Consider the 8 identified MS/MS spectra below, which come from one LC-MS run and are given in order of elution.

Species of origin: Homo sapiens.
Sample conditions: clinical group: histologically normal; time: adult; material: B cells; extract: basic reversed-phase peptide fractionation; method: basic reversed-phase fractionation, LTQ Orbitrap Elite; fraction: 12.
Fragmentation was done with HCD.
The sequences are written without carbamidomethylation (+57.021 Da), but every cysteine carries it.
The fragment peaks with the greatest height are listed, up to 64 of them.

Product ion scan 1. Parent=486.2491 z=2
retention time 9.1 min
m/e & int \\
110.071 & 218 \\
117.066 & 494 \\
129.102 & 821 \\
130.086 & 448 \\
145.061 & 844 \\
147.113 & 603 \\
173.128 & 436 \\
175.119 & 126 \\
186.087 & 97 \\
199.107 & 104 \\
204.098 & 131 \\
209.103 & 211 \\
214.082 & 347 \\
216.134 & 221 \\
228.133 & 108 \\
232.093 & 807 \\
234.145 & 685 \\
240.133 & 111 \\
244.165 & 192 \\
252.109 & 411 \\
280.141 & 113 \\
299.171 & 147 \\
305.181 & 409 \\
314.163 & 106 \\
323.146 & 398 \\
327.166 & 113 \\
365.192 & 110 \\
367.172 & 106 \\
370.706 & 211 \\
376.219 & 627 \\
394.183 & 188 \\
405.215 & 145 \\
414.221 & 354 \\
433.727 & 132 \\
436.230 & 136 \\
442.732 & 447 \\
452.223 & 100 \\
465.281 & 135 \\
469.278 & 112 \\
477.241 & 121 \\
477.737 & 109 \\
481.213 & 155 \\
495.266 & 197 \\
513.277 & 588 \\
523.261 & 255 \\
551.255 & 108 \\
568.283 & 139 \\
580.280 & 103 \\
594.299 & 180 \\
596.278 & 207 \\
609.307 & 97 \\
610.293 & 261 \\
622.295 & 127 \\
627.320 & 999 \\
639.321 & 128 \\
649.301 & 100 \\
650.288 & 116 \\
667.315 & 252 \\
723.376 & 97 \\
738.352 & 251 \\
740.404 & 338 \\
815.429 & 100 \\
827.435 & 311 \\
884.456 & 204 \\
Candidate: SGSLNHAASK 99%
Calculated mass: 970.4832 Da | Intensity explained: 85% | Protein's organism: Homo sapiens
Annotation: imm H at 110.071; a_2 at 117.066; y_1-H2O at 129.102; y_1-NH3 at 130.086; b_2 at 145.061; y_1 at 147.113; a_3 at 204.098; int. HA at 209.103; b_3-H2O at 214.082; y_2-H2O at 216.134; int. LN at 228.133; b_3 at 232.093; y_2 at 234.145; int. NH at 252.109; int. HAA at 280.141; y_3 at 305.181; y_6++ at 314.163; int. NHA at 323.146; b_4-H2O at 327.166; int. LNH at 365.192; int. HAAS at 367.172; y_7++ at 370.706; y_4 at 376.219; int. NHAA at 394.183; y_8-H2O++ at 405.215; y_8++ at 414.221; y_9-H2O++ at 433.727; int. LNHA at 436.230; y_9++ at 442.732; int. SLNH at 452.223; prec-H2O++ at 477.241; prec-NH3++ at 477.737; y_5-H2O at 495.266; y_5 at 513.277; a_6 at 568.283; b_6 at 596.278; y_6-H2O at 609.307; y_6-NH3 at 610.293; y_6 at 627.320; a_7 at 639.321; b_7-H2O at 649.301; b_7-NH3 at 650.288; b_7 at 667.315; y_7-NH3 at 723.376; b_8 at 738.352; y_7 at 740.404; y_8 at 827.435; y_9 at 884.456

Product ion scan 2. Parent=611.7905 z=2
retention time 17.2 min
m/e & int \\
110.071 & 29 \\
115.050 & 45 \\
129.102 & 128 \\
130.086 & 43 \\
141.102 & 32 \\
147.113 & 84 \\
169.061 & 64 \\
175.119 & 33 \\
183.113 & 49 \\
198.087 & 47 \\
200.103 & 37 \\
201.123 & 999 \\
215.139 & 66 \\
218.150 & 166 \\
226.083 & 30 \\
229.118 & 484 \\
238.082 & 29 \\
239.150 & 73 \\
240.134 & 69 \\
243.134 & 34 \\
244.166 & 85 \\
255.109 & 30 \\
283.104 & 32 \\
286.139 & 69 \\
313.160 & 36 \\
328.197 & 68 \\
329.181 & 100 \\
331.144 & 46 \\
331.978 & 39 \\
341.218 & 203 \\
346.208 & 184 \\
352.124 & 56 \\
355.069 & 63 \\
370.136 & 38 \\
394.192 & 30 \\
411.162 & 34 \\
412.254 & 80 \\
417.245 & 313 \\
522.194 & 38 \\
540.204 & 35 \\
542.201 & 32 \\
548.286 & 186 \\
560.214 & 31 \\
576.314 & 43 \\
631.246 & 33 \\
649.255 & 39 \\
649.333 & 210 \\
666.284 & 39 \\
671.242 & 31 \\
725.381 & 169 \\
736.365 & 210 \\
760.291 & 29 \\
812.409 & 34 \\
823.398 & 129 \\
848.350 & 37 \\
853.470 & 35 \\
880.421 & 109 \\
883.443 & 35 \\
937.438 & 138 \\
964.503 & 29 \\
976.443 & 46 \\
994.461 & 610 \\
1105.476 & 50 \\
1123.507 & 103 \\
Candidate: VEGGGSSTMAQAK 99%
Calculated mass: 1221.5660 Da | Intensity explained: 69% | Protein's organism: Homo sapiens
Annotation: int. GG at 115.050; y_1-H2O at 129.102; y_1-NH3 at 130.086; y_1 at 147.113; int. AQ at 200.103; a_2 at 201.123; y_2 at 218.150; b_2 at 229.118; b_3 at 286.139; y_3-H2O at 328.197; y_3-NH3 at 329.181; int. MAQ at 331.144; y_3 at 346.208; y_4 at 417.245; y_5 at 548.286; y_6 at 649.333; y_7 at 736.365; y_8 at 823.398; y_9 at 880.421; y_10 at 937.438; y_11-H2O at 976.443; y_11 at 994.461; y_12 at 1123.507

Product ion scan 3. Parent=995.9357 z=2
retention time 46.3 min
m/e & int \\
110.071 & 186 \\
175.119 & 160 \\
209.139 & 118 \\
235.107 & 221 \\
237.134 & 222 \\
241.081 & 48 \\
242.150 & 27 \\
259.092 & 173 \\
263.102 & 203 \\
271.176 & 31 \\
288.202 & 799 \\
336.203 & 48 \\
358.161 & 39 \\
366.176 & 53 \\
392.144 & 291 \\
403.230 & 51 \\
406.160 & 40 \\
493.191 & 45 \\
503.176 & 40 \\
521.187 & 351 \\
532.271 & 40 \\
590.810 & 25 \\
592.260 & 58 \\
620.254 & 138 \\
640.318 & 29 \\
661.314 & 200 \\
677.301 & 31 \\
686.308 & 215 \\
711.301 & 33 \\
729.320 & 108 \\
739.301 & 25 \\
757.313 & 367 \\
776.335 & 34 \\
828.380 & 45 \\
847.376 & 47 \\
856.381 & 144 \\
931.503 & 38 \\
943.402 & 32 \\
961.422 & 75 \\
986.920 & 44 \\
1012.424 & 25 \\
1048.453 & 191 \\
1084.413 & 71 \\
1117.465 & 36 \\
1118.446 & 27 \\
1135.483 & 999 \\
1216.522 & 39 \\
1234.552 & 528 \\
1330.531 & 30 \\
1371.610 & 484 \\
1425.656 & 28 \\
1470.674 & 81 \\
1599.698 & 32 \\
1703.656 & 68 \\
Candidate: DFEEVHVSSNADEEDIR 99%
Calculated mass: 1989.8552 Da | Intensity explained: 94% | Protein's organism: Homo sapiens
Annotation: imm H at 110.071; y_1 at 175.119; int. VH-CO at 209.139; a_2 at 235.107; int. VH at 237.134; int. EE-H2O at 241.081; int. EE at 259.092; b_2 at 263.102; y_2-NH3 at 271.176; y_2 at 288.202; int. VHV at 336.203; int. EEV at 358.161; int. EVH at 366.176; b_3 at 392.144; y_3 at 403.230; int. FEE at 406.160; a_4 at 493.191; b_4-H2O at 503.176; b_4 at 521.187; y_4 at 532.271; a_5 at 592.260; b_5 at 620.254; y_5 at 661.314; y_12-H2O++ at 677.301; y_12++ at 686.308; a_6 at 729.320; b_6-H2O at 739.301; b_6 at 757.313; y_6 at 776.335; y_7 at 847.376; b_7 at 856.381; y_8 at 961.422; prec-H2O++ at 986.920; y_9 at 1048.453; y_10-H2O at 1117.465; y_10 at 1135.483; y_11 at 1234.552; y_12 at 1371.610; y_13 at 1470.674; b_15 at 1703.656

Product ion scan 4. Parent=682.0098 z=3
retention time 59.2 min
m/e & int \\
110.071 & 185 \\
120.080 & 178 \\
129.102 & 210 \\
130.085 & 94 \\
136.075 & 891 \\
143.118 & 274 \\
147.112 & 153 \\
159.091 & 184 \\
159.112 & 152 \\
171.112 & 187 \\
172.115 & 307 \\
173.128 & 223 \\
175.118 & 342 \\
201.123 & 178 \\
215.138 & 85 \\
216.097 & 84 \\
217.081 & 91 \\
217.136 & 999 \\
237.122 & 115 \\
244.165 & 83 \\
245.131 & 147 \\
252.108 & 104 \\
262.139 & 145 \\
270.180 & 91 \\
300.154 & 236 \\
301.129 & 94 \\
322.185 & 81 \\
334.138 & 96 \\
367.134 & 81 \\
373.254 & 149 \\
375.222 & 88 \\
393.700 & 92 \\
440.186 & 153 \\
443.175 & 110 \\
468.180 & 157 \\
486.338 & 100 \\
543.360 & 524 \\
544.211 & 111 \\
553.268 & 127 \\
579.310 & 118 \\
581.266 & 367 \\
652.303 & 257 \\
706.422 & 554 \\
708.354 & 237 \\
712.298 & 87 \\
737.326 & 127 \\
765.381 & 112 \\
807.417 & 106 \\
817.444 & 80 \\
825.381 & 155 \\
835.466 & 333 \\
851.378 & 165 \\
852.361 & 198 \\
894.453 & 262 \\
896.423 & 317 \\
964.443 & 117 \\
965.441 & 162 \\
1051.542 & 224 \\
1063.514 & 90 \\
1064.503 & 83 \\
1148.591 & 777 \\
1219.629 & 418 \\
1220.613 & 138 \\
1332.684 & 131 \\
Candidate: MLTDNHLAPSEEYGLVVR 99%
Calculated mass: 2043.0095 Da | Intensity explained: 54% | Protein's organism: Homo sapiens
Annotation: imm H at 110.071; imm Y at 136.075; int. GL-CO at 143.118; int. GL at 171.112; y_1 at 175.118; int. LT at 215.138; int. TD at 217.081; a_2 at 217.136; b_2 at 245.131; int. NH at 252.108; int. GLV at 270.180; int. HLA at 322.185; int. DNH at 367.134; y_3 at 373.254; int. PSEE at 443.175; int. TDNH at 468.180; y_4 at 486.338; y_5 at 543.360; y_6 at 706.422; y_7 at 835.466; b_8 at 896.423; y_9 at 1051.542; y_10 at 1148.591; y_11 at 1219.629

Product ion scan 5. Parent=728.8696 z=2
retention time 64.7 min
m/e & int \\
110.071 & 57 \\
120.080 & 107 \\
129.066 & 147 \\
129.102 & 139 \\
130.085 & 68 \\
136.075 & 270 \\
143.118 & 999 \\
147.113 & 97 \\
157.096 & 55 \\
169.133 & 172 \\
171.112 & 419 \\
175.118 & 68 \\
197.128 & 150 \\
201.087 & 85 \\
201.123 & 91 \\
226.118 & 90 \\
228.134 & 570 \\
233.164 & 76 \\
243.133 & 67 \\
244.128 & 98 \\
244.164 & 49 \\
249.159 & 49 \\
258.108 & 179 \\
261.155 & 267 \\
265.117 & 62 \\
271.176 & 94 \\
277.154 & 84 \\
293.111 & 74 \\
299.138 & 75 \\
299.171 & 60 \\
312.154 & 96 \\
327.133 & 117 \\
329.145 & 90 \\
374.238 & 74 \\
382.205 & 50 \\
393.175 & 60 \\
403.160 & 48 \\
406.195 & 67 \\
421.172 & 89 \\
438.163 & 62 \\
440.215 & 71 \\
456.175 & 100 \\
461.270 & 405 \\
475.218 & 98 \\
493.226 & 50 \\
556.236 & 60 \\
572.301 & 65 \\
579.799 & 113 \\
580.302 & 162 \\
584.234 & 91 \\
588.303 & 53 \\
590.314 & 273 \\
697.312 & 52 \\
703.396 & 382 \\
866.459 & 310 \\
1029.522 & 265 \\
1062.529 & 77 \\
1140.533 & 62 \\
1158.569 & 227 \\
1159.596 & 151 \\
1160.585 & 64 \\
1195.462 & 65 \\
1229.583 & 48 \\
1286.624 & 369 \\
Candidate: AVGAEYYLESLNK 99%
Calculated mass: 1455.7246 Da | Intensity explained: 76% | Protein's organism: Homo sapiens
Annotation: int. GA at 129.066; y_1-H2O at 129.102; y_1-NH3 at 130.085; imm Y at 136.075; a_2 at 143.118; y_1 at 147.113; int. VG at 157.096; b_2 at 171.112; int. AE at 201.087; int. SL at 201.123; b_3 at 228.134; int. LE at 243.133; y_2-NH3 at 244.128; int. YL-CO at 249.159; int. GAE at 258.108; y_2 at 261.155; int. EY-CO at 265.117; a_4 at 271.176; int. YL at 277.154; int. EY at 293.111; int. YY-CO at 299.138; b_4 at 299.171; int. YY at 327.133; y_3 at 374.238; int. YLE at 406.195; int. GAEY at 421.172; int. EYY-H2O at 438.163; int. YYL at 440.215; int. EYY at 456.175; y_4 at 461.270; int. YLES at 493.226; y_5-H2O at 572.301; y_5 at 590.314; y_6 at 703.396; y_7 at 866.459; y_8 at 1029.522; y_9 at 1158.569; y_11 at 1286.624

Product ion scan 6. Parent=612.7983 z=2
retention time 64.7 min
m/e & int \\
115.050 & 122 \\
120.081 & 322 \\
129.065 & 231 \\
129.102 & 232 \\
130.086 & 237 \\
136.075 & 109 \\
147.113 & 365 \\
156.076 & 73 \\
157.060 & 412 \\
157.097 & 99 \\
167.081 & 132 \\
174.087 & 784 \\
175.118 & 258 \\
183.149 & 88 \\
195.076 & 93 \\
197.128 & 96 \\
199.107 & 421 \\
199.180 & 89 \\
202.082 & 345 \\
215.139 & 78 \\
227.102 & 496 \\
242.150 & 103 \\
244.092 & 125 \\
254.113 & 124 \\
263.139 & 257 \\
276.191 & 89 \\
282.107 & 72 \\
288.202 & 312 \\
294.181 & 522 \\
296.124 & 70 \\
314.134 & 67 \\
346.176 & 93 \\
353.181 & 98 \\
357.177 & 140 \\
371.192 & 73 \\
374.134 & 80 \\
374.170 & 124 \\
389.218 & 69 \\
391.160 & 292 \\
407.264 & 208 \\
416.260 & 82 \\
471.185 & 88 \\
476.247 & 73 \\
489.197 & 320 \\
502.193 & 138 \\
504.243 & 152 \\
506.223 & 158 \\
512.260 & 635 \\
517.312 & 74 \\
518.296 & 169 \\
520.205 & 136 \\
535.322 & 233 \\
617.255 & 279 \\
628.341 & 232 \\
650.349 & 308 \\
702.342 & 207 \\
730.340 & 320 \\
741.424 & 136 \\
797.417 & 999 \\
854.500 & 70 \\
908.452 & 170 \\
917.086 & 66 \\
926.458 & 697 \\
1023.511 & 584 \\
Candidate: NSPEFDQLFK 99%
Calculated mass: 1223.5823 Da | Intensity explained: 70% | Protein's organism: Homo sapiens
Annotation: imm F at 120.081; y_1-H2O at 129.102; y_1-NH3 at 130.086; y_1 at 147.113; a_2 at 174.087; int. PE-CO at 199.107; b_2 at 202.082; int. PE at 227.102; int. QL at 242.150; int. DQ at 244.092; b_3-NH3 at 282.107; y_2 at 294.181; int. SPE-H2O at 296.124; int. SPE at 314.134; int. DQL at 357.177; int. PEF at 374.170; int. QLF at 389.218; int. FDQ at 391.160; y_3 at 407.264; int. PEFD at 489.197; int. FDQL at 504.243; y_8++ at 512.260; y_4-H2O at 517.312; y_4-NH3 at 518.296; int. EFDQ at 520.205; y_4 at 535.322; int. PEFDQ at 617.255; y_5 at 650.349; int. PEFDQL at 730.340; y_6 at 797.417; y_7-H2O at 908.452; y_7 at 926.458; y_8 at 1023.511

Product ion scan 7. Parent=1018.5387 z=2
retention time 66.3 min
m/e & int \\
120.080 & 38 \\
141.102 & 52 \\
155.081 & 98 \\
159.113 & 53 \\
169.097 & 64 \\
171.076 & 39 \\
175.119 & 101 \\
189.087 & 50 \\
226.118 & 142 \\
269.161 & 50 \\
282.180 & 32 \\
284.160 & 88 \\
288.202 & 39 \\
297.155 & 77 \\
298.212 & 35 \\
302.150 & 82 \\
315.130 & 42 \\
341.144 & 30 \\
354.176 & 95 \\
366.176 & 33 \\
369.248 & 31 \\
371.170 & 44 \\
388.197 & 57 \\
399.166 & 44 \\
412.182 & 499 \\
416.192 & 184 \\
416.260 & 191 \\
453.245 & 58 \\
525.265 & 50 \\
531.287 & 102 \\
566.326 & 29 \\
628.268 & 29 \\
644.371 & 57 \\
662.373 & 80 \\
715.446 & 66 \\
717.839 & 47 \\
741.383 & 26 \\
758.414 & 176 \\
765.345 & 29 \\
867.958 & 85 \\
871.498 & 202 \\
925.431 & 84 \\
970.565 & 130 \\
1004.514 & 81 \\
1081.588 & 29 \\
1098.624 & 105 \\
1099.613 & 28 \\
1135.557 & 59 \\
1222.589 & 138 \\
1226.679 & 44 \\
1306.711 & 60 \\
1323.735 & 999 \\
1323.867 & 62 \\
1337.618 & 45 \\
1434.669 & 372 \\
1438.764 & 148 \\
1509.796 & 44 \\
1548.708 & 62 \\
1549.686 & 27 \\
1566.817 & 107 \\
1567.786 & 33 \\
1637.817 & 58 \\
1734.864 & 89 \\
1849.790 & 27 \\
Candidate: TSLPAGADPQQVINIDQIR 99%
Calculated mass: 2035.0698 Da | Intensity explained: 65% | Protein's organism: Homo sapiens
Annotation: int. PA-CO at 141.102; int. PA at 169.097; b_2-H2O at 171.076; y_1 at 175.119; b_2 at 189.087; int. PQ at 226.118; int. LPA at 282.180; b_3-H2O at 284.160; y_2 at 288.202; int. PAGA at 297.155; int. AGAD at 315.130; int. DPQ at 341.144; int. PQQ at 354.176; int. ADPQ at 412.182; y_3 at 416.260; int. PQQV at 453.245; y_4 at 531.287; int. PQQVI at 566.326; y_5 at 644.371; y_11++ at 662.373; y_6-NH3 at 741.383; y_6 at 758.414; y_16++ at 867.958; y_7 at 871.498; y_8 at 970.565; y_9-NH3 at 1081.588; y_9 at 1098.624; y_10 at 1226.679; y_11-NH3 at 1306.711; y_11 at 1323.735; y_12 at 1438.764; y_13 at 1509.796; y_14 at 1566.817

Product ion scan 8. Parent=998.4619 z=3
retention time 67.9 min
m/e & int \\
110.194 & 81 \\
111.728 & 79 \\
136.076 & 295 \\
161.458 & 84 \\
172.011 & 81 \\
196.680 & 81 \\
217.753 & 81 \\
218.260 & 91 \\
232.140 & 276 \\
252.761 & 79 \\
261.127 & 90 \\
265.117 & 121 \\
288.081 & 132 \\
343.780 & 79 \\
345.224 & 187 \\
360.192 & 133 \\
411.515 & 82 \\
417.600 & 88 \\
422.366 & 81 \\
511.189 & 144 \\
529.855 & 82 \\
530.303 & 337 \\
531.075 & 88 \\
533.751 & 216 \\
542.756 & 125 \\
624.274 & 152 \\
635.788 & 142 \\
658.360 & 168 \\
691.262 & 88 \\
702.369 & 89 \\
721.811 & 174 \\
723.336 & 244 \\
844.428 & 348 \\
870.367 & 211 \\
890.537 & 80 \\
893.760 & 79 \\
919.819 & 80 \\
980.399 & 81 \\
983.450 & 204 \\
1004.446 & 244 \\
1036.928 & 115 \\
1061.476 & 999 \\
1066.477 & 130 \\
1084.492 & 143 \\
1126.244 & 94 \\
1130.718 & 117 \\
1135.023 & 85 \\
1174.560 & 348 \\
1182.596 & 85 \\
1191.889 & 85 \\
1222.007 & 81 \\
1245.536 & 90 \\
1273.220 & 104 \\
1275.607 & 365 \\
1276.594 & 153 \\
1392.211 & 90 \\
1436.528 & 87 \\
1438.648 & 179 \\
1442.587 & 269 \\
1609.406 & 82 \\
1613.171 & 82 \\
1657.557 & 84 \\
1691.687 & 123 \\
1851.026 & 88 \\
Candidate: SGNDHLVM(ox)LTADGDLYTLGCGEQGQLGR 99%
Calculated mass: 2992.3655 Da | Intensity explained: 60% | Protein's organism: Homo sapiens
Annotation: imm Y at 136.076; y_2 at 232.140; int. M(ox)L at 261.127; int. YT at 265.117; int. DGD at 288.081; y_3 at 345.224; int. LVM(ox) at 360.192; b_5 at 511.189; y_5 at 530.303; b_10-H2O++ at 533.751; b_10++ at 542.756; b_6 at 624.274; b_12++ at 635.788; y_6 at 658.360; b_14++ at 721.811; b_7 at 723.336; y_8 at 844.428; b_8 at 870.367; b_9 at 983.450; y_9 at 1004.446; y_10 at 1061.476; b_20-H2O++ at 1066.477; y_11 at 1174.560; y_12 at 1275.607